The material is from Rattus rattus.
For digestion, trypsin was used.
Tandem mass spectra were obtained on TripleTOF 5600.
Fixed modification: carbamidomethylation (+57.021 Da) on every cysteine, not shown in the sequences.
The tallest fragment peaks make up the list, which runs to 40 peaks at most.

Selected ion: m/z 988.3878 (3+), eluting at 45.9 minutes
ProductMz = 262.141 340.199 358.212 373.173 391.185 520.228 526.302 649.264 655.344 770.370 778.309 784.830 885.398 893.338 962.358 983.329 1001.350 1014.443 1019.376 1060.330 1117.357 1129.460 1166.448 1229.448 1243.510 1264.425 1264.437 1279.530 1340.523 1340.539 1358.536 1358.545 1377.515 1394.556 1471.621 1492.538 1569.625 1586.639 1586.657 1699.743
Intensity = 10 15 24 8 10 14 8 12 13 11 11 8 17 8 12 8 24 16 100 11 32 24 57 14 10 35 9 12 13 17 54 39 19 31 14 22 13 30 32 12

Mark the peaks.
262.14: y2
391.19: y3
520.23: y4
649.26: y5
778.31: y6
893.34: y7
1060.33: y8
1117.36: y9
1264.43: y10
1377.52: y11
1492.54: y12
358.21: b4
526.30: b6
655.34: b7
770.37: b8
885.40: b9
1014.44: b10
1129.46: b11
1243.51: b12
1358.54: b13
1471.62: b14
1586.64: b15
1699.74: b16
373.17: y3-H2O
962.36: y8-H3PO4
1019.38: y9-H3PO4
1166.45: y10-H3PO4
1279.53: y11-H3PO4
1394.56: y12-H3PO4
1340.54: y24-H3PO4²⁺
340.20: b4-H2O
1340.52: b13-H2O
1569.63: b15-NH3
784.83: b15-H2O²⁺

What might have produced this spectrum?
KGATPAEDDEDNDIDLFGS(+79.97)DEEEEDK
Match confidence: 99%